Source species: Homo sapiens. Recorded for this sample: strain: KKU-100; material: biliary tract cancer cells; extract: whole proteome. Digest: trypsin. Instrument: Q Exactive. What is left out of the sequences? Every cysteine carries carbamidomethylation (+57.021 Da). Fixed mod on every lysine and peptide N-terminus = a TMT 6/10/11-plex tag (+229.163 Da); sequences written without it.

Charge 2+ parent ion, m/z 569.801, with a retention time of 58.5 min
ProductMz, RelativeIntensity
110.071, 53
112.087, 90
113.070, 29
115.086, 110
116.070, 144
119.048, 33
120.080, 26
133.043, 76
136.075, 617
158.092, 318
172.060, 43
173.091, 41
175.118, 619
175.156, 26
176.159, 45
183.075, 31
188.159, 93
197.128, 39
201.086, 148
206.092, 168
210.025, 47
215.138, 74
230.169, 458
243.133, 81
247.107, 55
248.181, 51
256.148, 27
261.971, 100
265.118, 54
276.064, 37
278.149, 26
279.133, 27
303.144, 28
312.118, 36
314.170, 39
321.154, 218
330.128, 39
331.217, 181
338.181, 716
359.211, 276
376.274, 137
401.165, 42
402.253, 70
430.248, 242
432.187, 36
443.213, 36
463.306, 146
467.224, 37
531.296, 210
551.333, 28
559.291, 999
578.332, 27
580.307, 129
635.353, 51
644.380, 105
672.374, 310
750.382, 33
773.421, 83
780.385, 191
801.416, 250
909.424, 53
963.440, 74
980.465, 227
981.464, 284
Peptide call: EAEIEYR
Certainty: 99%
Could also be: n/a
Mods: only the fixed ones
Chemical formula: C47[13C]4H80N11[15N]O17
Matched intensity: 72%
Backbone bonds with an ion: 6 of 6
Observed mass: 1137.587 Da
Peak labels: 112.087 [Imm-R-NH3]; 136.075 [Imm-Y]; 158.092 [y1-NH3]; 173.091 [int(AE-CO)]; 175.118 [y1]; 183.075 [int(AE-H2O)]; 201.086 [int(AE)]; 215.138 [int(EI-CO)]; 230.169 [cleaved tag]; 243.133 [int(EI)]; 314.170 [int(AEI)]; 321.154 [y2-NH3]; 331.217 [a1]; 338.181 [y2]; 359.211 [b1]; 402.253 [a2]; 430.248 [b2]; 443.213 [int(AEIE)]; 467.224 [y3]; 531.296 [a3]; 559.291 [b3]; 580.307 [y4]; 644.380 [a4]; 672.374 [b4]; 773.421 [a5]; 780.385 [y6]; 801.416 [b5]